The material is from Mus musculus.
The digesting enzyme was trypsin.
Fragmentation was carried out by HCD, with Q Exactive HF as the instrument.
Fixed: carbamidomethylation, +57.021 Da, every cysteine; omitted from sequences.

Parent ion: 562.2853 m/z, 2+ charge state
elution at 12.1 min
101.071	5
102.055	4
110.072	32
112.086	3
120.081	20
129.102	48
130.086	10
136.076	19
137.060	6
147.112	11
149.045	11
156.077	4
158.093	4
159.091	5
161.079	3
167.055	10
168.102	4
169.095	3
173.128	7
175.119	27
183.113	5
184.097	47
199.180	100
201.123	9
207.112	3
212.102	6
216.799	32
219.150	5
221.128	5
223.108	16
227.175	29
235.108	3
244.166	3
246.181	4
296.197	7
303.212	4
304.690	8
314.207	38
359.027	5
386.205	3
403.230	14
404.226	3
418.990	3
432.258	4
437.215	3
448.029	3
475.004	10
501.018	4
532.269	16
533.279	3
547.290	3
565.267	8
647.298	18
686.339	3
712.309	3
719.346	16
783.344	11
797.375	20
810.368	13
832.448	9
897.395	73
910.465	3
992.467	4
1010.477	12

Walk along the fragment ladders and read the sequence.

The precursor has m/z 562.2853 and charge 2+, which gives a neutral mass of 1122.556 Da.

Series: y; read from: C-terminus; start: water plus a proton (19.018):
y1 175.119: +156.101 = R
y? 403.230: +228.111 = maybe D + L/I, or E + V, or M + P; order not shown
y? 532.269: +129.039 = E
y? 647.298: +115.029 = D
y? 810.368: +163.070 = Y
y? 897.395: +87.027 = S
y? 1010.477: +113.082 = L/I
Mass difference, last y ion to MH+: 113.09 = L/I

For the b series, read from the N-terminus and start from a proton (1.007):
b2 227.175: +226.168 = tentatively L/I + L/I
b3 314.207: +87.032 = S

Combined: LLSYDE[gap 228.111]R. These steps give only the mass of each gap. I and L are not distinguished.

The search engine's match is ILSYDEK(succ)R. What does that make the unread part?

The gap of 228.111 is K(succ), calculated 228.111.
Calculated mass 1122.556 Da; observed 1122.556 Da.

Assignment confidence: 99%
Peak identities: 199.18 [a2+] | 897.40 [y6+] | 314.21 [b3+] | 227.18 [b2+] | 175.12 [y1+] | 136.08 [immonium Y] | 647.30 [y4+] | 532.27 [y3+] | 403.23 [y2+] | 810.37 [y5+] | 1010.48 [y7+] | 201.12 [internal-LS] | 296.20 [b3-H2O+] | 173.13 [internal-LS-CO] | 183.11 [internal-LS-H2O] | 158.09 [y1-NH3+] | 992.47 [y7-H2O+] | 102.06 [immonium E] | 386.21 [y2-NH3+] | 112.09 [immonium R-NH3]